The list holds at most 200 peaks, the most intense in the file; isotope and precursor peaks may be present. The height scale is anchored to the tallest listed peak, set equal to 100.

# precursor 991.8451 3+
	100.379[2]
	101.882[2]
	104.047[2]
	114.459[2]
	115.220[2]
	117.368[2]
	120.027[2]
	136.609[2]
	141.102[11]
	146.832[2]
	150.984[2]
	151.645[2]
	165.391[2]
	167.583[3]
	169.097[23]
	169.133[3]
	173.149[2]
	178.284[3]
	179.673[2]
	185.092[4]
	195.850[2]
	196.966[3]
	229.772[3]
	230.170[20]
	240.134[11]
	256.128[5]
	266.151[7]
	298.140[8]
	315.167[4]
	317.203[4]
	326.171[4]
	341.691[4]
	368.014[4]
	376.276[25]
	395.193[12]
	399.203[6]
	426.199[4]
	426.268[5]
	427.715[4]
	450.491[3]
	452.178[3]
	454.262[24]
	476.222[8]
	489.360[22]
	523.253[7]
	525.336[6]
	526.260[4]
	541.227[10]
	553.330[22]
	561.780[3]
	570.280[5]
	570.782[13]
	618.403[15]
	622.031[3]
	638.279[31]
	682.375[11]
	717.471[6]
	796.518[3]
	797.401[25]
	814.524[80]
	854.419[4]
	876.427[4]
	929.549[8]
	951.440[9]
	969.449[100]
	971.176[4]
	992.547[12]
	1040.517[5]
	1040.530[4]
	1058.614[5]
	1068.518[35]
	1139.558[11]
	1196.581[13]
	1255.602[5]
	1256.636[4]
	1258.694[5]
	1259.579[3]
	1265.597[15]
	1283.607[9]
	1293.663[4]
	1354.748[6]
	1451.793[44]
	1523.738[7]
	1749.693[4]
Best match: [TMT6plex]-SHVEDGDVAGSPAAPPAEQDPVELK[TMT6plex]
Posterior probability: 99%
Also possible: n/a
Chemical formula: C123[13C]8H207N31[15N]2O45
Theoretical neutral mass: 2972.5133 Da
Share of listed intensity explained: 83%
Bond coverage: 19 of 24
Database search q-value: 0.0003
Species: Canis lupus
Precursor neutral mass: 2972.513 Da
Order not shown by the fragments: P12-A14, P16-Q19
Interpreted peaks: 969.449 b7, 814.524 y5, 1451.793 y11, 1068.518 b8, 638.279 internal PPAEQD, 376.276 y1, 797.401 b5, 454.262 b2, 169.097 internal PA, 489.360 y2, 553.330 b3, 230.170 whole tag, 1265.597 b11-18, 618.403 y3, 1196.581 b10, 395.193 internal PPAE, 240.134 internal PAA, 682.375 b4, 141.102 internal PA-28, 1139.558 b9, 541.227 internal PAEQD, 1283.607 b11, 951.440 b7-18, 929.549 y6, 476.222 b7-18^2, 298.140 internal PAE, 266.151 internal APP, 523.253 internal PPAEQ, 1354.748 y10, 399.203 b5^2, 717.471 y4, 525.336 a3, 570.280 b9^2, 426.268 a2, 1040.517 a8, 256.128 internal SPA, 341.691 b4^2, 426.199 internal PAEQ, 326.171 internal PVE, 854.419 b6, 427.715 b6^2, 185.092 internal SP, 315.167 internal VAGS, 317.203 b1, 796.518 y5-18

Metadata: Sample source (organism): Canis lupus familiaris. Enzyme used for proteolysis: trypsin. Analysis was carried out on Orbitrap Fusion Lumos.